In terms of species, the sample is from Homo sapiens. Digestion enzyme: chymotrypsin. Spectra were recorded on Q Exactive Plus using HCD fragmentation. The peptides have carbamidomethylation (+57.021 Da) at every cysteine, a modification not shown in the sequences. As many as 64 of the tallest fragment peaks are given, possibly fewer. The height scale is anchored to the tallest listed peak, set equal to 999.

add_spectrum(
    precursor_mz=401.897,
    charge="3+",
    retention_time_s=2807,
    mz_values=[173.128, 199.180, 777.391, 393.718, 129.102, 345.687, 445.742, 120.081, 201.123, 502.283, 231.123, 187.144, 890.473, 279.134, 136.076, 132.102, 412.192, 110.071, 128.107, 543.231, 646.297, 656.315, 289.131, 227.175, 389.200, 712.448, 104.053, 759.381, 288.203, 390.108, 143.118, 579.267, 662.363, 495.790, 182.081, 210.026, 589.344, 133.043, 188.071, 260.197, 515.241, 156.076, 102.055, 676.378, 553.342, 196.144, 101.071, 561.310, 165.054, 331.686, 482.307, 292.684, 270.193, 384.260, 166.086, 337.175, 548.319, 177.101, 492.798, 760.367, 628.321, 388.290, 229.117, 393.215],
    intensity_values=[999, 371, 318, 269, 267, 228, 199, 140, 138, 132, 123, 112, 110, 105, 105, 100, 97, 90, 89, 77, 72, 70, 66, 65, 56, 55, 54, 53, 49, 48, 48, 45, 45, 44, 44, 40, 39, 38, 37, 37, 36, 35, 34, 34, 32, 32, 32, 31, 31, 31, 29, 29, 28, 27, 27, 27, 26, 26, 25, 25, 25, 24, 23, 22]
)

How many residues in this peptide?
10 residues long.

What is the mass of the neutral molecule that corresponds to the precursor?
1202.669 Da [(m/z − 1.00728) × 3].

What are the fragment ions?
132.10: y1 +L
260.20: y2 +K
388.29: y3 +K
548.32: y4 +C
662.36: y5 +N
331.69: y5^2
777.39: y6 +D
389.20: y6^2
890.47: y7 +I
445.74: y7^2
502.28: y8^2 +I
201.12: b2 +SI
759.38: y6-H2O
760.37: y6-NH3
173.13: a2
390.11: internal DNC
133.04: Imm-C(cam)

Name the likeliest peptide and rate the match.
SIIIDNCKKL
Probability correct: 0.99

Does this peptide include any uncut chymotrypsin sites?
No missed cleavages.